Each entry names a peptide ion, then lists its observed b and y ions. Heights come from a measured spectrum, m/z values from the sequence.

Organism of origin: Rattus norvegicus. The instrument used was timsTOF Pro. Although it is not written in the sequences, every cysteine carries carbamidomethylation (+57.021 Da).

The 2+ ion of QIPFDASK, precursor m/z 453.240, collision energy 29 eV
(305.1819,35) "y3"; (339.2027,46) "b3"; (420.2089,29) "y4"; (567.2773,33) "y5"; (664.3301,100) "y6"
(777.4141,24) "y7"

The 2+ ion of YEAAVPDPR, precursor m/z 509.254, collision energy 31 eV
(272.1717,100) "y2"; (293.1132,83) "b2"; (364.1503,98) "b3"; (435.1874,68) "b4"; (484.2514,31) "y4"
(583.3198,70) "y5"; (654.3569,9) "y6"; (725.3940,80) "y7"; (854.4366,33) "y8"

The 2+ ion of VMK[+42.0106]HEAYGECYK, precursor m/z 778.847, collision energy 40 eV
(310.1761,29) "y2"; (401.2217,24) "b3"; (470.2068,49) "y3"; (538.2806,47) "b4"; (599.2494,27) "y4"
(656.2708,42) "y5"; (667.3232,100) "b5"; (738.3604,63) "b6"; (819.3342,32) "y6"; (890.3713,44) "y7"
(901.4236,25) "b7"; (958.4451,30) "b8"; (1019.4139,73) "y8"; (1087.4877,50) "b9"; (1156.4728,22) "y9"
(1247.5183,46) "b10"; (1326.5784,34) "y10"; (1457.6188,38) "y11"

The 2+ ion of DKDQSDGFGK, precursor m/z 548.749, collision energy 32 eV
(351.2027,9) "y3"; (359.1561,28) "b3"; (408.2242,24) "y4"; (487.2147,46) "b4"; (523.2511,34) "y5"
(574.2467,18) "b5"; (610.2831,34) "y6"; (689.2737,15) "b6"; (738.3417,31) "y7"; (746.2952,18) "b7"
(853.3687,100) "y8"; (893.3635,19) "b8"; (950.3850,22) "b9"